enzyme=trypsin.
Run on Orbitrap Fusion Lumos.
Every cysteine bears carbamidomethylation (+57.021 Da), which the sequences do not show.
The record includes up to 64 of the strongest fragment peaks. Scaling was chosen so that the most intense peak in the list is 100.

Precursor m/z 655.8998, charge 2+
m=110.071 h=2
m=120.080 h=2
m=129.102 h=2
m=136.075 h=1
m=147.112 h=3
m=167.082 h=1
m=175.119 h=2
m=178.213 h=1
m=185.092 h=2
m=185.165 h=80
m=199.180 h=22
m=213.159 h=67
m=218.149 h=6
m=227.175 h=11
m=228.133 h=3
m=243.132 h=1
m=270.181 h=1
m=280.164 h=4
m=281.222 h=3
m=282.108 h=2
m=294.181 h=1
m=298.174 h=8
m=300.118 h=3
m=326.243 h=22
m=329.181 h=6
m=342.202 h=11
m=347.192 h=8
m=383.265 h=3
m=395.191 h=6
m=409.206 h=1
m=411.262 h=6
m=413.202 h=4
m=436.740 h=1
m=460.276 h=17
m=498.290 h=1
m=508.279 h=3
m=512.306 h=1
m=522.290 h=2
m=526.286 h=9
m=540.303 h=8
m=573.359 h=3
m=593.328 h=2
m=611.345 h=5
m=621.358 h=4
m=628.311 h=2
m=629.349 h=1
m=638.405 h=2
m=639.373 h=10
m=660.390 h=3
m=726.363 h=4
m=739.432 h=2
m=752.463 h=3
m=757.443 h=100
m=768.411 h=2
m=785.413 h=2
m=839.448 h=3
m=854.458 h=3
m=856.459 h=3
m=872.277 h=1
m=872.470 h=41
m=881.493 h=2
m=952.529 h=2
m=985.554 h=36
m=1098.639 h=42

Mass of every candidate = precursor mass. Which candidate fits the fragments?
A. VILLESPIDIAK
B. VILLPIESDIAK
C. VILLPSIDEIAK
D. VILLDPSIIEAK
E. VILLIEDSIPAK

Answer D: VILLDPSIIEAK. Looking at matched b and y ions, we get 9 for A, 8 for B, 9 for C, 13 for D and 8 for E.

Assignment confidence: 99%
Fragment ions:
y(1): 147.112
y(2): 218.149
y(3): 347.192
y(4): 460.276
y(5): 573.359
y(6): 660.390
y(7): 757.443
y(8): 872.470
y(8)(2+): 436.740
y(9): 985.554
y(10): 1098.639
b(2): 213.159
b(3): 326.243
y(1)-H2O: 129.102
y(3)-H2O: 329.181
y(7)-H2O: 739.432
y(8)-H2O: 854.458
a(2): 185.165
PS-H2O internal: 167.082
PS internal: 185.092
IL-CO internal: 199.180
IL internal: 227.175
IE internal: 243.132
PSI-H2O internal: 280.164
DPS-H2O internal: 282.108
PSI internal: 298.174
DPS internal: 300.118
LLD internal: 342.202
PSII internal: 411.262
LDPS internal: 413.202
PSIIE internal: 540.303